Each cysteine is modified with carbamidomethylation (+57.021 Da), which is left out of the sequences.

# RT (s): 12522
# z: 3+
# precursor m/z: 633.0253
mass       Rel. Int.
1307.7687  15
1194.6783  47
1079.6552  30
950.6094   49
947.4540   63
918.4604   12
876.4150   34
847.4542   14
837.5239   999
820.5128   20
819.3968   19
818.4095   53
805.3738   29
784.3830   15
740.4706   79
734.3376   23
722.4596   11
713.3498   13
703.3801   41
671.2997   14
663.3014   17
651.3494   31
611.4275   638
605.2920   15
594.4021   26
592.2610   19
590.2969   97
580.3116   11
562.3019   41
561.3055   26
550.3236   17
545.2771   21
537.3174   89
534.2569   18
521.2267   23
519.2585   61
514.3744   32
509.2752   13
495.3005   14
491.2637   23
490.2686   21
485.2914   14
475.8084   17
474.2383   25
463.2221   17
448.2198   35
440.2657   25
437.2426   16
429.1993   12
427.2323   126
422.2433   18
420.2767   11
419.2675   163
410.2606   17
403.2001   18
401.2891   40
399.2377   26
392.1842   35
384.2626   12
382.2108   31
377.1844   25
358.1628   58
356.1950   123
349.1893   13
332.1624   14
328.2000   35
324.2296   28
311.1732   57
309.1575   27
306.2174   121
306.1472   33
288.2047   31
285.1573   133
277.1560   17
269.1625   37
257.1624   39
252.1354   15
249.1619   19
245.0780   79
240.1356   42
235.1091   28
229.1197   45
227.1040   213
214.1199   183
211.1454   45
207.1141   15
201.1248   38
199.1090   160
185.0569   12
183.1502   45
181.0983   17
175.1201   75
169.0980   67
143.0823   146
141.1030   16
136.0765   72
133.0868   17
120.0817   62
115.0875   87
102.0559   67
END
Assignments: y1 at 175.12, y2 at 288.20, y3 at 401.29, y4 at 514.37, y5 at 611.43, y5^2+ at 306.22, y6 at 740.47, y7 at 837.52, y7^2+ at 419.27, y8 at 950.61, y8^2+ at 475.81, y9 at 1079.66, y10 at 1194.68, y11 at 1307.77, b2 at 143.08, b3 at 214.12, b4 at 285.16, b5 at 356.20, b6 at 427.23, b7 at 590.30, b8 at 703.38, b9 at 818.41, b10 at 947.45, y3-17 at 384.26, y5-17 at 594.40, y6-18 at 722.46, y7-18^2+ at 410.26, a2 at 115.09, a4 at 257.16, a5 at 328.20, a6 at 399.24, a7 at 562.30, LP-28 internal at 183.15, PE-28 internal at 199.11, LD-28 internal at 201.12, AY-28 internal at 207.11, LP internal at 211.15, PE internal at 227.10, LD internal at 229.12, AY internal at 235.11, DE internal at 245.08, YL-28 internal at 249.16, YL internal at 277.16, AAY internal at 306.15, PLL internal at 324.23, LDE internal at 358.16, AAAY internal at 377.18, YLD internal at 392.18, LPEP internal at 437.24, AYLD internal at 463.22, YLDE internal at 521.23, PEPLL internal at 550.32, Imm-E at 102.06, Imm-Y at 136.08
Putative peptide: AAAAAAYLDELPEPLLLR (very high)
Molecular formula: C87H141N21O26; Theoretical neutral mass: 1896.0357 Da; Precursor error: +9.7 ppm; Matched intensity: 80%; Protein's organism: Homo sapiens; Observed mass: 1896.054 Da

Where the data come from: The sample comes from Homo sapiens. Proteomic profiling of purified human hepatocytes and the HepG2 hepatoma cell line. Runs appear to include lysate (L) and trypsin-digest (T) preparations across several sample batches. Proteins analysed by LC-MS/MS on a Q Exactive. The spectra were recorded with HCD fragmentation.